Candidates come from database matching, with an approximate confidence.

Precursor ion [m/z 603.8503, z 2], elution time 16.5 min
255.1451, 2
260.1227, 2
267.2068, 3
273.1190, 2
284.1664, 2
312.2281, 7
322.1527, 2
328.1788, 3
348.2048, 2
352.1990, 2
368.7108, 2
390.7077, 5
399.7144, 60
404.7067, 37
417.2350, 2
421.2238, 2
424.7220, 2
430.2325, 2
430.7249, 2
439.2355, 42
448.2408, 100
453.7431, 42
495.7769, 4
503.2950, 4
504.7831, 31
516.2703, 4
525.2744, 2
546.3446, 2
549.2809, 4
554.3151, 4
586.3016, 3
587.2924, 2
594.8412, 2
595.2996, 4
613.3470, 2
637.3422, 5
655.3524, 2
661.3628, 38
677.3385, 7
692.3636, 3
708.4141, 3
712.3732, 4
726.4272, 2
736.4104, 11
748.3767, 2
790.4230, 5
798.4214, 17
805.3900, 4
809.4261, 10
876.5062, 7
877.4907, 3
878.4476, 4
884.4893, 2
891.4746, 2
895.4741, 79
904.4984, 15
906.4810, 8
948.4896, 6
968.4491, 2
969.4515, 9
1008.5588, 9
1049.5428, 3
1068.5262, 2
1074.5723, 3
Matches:
1) VVLPHGTGATVR [0.99]
Formula: C53H91N17O15 | Monoisotopic mass: 1205.6881 Da | Precursor error: -1.7 ppm | Explained intensity: 62% | Protein: Large ribosomal subunit protein uL1 (rplA, Q1D7U6) | Residues: 66-77 | Precursor neutral mass: 1205.686 Da | Stretches of unproven order: G6-T7, G8-R12
Explained peaks: 503.2950 (y5) | 661.3628 (y7 +GT) | 798.4214 (y8 +H) | 399.7144 (y8 2+) | 895.4741 (y9 +P) | 448.2408 (y9 2+) | 1008.5588 (y10 +L) | 504.7831 (y10 2+) | 554.3151 (y11 2+ +V) | 312.2281 (b3 +VVL) | 546.3446 (b5 +PH) | 390.7077 (y8-H2O 2+) | 878.4476 (y9-NH3) | 439.2355 (y9-H2O 2+) | 495.7769 (y10-H2O 2+) | 594.8412 (precursor-H2O 2+) | 348.2048 (int(LPH))

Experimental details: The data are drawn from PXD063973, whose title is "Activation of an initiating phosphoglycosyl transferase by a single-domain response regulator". This sample is of Myxococcus xanthus DK 1622 origin. Experimental condition: strain: DK1622 background; material: cells. Proteins were digested with trypsin. Measured on Orbitrap Exploris 480 (HCD).